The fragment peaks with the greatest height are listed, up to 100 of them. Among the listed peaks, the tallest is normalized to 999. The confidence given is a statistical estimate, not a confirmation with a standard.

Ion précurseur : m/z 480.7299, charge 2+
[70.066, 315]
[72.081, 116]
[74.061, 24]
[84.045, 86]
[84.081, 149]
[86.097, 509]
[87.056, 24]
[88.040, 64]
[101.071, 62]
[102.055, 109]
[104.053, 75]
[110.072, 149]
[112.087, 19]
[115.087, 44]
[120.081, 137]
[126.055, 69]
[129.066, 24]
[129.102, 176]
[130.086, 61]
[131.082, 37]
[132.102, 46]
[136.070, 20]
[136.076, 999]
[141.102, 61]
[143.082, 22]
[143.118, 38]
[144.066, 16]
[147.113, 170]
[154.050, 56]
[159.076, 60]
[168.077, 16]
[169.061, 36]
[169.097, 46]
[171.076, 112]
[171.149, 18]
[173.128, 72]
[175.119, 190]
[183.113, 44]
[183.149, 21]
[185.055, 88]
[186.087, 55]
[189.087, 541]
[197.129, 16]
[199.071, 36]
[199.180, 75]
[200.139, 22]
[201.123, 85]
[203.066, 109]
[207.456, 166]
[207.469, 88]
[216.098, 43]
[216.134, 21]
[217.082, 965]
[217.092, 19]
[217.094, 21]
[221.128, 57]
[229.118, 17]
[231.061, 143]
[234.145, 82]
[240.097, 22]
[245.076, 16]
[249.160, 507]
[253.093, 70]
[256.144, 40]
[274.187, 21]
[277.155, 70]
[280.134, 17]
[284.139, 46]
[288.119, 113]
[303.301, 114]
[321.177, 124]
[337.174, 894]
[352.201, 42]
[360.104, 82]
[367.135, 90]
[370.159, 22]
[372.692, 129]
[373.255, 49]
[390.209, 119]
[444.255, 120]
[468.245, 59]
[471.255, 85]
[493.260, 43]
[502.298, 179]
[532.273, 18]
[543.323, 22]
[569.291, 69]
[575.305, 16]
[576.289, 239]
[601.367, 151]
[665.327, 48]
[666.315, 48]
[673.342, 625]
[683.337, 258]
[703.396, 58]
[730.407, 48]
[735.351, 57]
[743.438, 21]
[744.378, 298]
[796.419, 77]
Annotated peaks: 175.119 is y1 +R | 390.209 is y3 +NT | 576.289 is y4 +W | 673.342 is y5 +P | 337.174 is y5²⁺ | 744.378 is y6 +A | 372.692 is y6²⁺ | 217.082 is b2 +SE | 288.119 is b3 +A | 280.134 is y4-NH3²⁺ | 199.071 is b2-H2O | 189.087 is a2 | 70.066 is imm. P | 74.061 is imm. T | 84.045 is imm. E-H2O | 87.056 is imm. N | 102.055 is imm. E | 112.087 is imm. R-NH3
First choice: SEAPWNTR
Confidence: 0.95
Other contenders: none
Modifications: none; Elemental formula: C41H61N13O14; Calculated monoisotopic mass: 959.4461 Da; Error: -0.9 ppm; Bond coverage: 5 of 7; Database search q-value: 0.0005; Precursor neutral mass: 959.445 Da

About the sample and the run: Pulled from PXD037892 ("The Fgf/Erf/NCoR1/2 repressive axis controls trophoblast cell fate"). In terms of species, the sample is from Mus musculus. Sample conditions: strain: TSGFP trophoblast stem cell line; material: trophoblast stem cells; genotype: Tbl1x-3xFlag overexpression; treatment: PD0325901; dose: 3 µM; extract: anti-FLAG co-immunoprecipitation of nuclear extract, on-bead digest; method: Q Exactive HF. The sample was digested using trypsin. These are HCD spectra.